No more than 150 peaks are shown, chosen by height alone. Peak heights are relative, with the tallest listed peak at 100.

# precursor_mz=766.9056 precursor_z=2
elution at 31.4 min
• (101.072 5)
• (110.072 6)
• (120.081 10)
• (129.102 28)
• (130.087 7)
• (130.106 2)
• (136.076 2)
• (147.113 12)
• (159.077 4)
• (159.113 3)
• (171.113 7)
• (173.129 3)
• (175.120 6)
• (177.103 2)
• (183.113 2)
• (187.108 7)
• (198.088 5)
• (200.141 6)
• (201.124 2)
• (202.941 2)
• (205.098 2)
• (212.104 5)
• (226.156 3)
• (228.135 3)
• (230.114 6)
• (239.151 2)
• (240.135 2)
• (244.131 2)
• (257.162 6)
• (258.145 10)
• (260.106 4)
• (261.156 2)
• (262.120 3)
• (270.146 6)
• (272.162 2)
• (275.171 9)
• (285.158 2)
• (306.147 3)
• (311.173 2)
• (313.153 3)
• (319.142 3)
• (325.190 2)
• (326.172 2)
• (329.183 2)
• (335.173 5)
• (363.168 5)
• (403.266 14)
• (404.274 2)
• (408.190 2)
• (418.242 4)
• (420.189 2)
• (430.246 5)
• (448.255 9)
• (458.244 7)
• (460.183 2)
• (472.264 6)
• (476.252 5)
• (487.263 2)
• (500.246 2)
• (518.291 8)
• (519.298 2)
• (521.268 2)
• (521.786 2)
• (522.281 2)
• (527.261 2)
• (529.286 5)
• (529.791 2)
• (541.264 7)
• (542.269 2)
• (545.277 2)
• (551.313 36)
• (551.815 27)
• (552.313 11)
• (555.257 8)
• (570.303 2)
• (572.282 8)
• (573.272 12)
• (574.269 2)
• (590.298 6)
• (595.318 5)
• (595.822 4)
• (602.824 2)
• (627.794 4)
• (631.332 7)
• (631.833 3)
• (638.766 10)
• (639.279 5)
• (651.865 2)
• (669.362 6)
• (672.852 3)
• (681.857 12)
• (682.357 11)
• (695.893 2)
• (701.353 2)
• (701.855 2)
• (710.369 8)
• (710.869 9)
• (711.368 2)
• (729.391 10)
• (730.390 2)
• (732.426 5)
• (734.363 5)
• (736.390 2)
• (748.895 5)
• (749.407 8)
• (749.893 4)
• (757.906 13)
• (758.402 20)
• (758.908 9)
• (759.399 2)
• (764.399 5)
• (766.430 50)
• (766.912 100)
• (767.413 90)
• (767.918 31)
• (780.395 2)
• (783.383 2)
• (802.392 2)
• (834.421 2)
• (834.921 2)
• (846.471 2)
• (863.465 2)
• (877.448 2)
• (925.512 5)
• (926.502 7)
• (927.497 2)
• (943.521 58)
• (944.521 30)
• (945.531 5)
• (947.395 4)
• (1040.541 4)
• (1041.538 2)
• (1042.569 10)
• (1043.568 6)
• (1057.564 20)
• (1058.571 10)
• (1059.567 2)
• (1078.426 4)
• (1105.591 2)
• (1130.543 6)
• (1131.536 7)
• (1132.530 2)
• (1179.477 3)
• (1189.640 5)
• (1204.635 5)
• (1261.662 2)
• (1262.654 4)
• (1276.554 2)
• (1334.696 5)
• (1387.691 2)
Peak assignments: [(147.113, "y1+"), (275.171, "y2+"), (403.266, "y3+"), (518.291, "y4+"), (732.426, "y6+"), (846.471, "y7+"), (943.521, "y8+"), (472.264, "y8++"), (1057.564, "y9+"), (529.286, "y9++"), (1204.635, "y10+"), (602.824, "y10++"), (1261.662, "y11+"), (631.332, "y11++"), (681.857, "y12++"), (710.369, "y13++"), (171.113, "b2+"), (272.162, "b3+"), (329.183, "b4+"), (476.252, "b5+"), (590.298, "b6+"), (1130.543, "b11+"), (129.102, "y1-H2O+"), (130.087, "y1-NH3+"), (257.162, "y2-H2O+"), (258.145, "y2-NH3+"), (925.512, "y8-H2O+"), (926.502, "y8-NH3+"), (1040.541, "y9-NH3+"), (672.852, "y12-H2O++"), (701.353, "y13-H2O++"), (701.855, "y13-NH3++"), (311.173, "b4-H2O+"), (458.244, "b5-H2O+"), (572.282, "b6-H2O+"), (573.272, "b6-NH3+"), (783.383, "b8-H2O+"), (448.255, "a5+"), (757.906, "precursor-H2O++"), (758.402, "precursor-NH3++"), (766.912, "precursor++"), (159.077, "int. GT"), (177.103, "int. GF-CO"), (205.098, "int. GF"), (212.104, "int. NP"), (244.131, "int. DK"), (262.120, "int. FN"), (306.147, "int. TGF"), (313.153, "int. PNT"), (319.142, "int. GFN"), (363.168, "int. GTGF"), (420.189, "int. TGFN"), (541.264, "int. PNTLD"), (669.362, "int. PNTLDK"), (101.072, "Q immonium"), (120.081, "F immonium"), (130.106, "y1-H2O+ iso1"), (404.274, "y3+ iso1"), (519.298, "y4+ iso1"), (529.791, "y9++ iso1"), (542.269, "int. PNTLD iso1"), (631.833, "y11++ iso1"), (682.357, "y12++ iso1"), (710.869, "y13++ iso1"), (711.368, "y13++ iso2"), (758.908, "precursor-NH3++ iso1"), (767.413, "precursor++ iso1"), (767.918, "precursor++ iso2"), (944.521, "y8+ iso1"), (945.531, "y8+ iso2"), (1041.538, "y9-NH3+ iso1"), (1058.571, "y9+ iso1"), (1059.567, "y9+ iso2")]
Interpretation: LGTGFNPNTLDKQK
Confidence: 0.99
Modifications: none | Molecular formula: C67H109N19O22 | Theoretical neutral mass: 1531.7995 Da | Intensity explained: 65% | Cleavages seen: 12 of 13 | Organism: Homo sapiens

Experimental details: Sample species: Homo sapiens. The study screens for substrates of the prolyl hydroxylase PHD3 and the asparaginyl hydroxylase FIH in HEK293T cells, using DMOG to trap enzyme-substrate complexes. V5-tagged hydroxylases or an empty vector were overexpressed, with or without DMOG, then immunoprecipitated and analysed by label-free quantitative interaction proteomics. Recorded for this sample: strain: HEK293T; medium: DMEM with 10% fetal calf serum and 2 mM glutamine; method: Q Exactive, HCD, label-free. Digestion protease: trypsin. Fragmentation technique: HCD.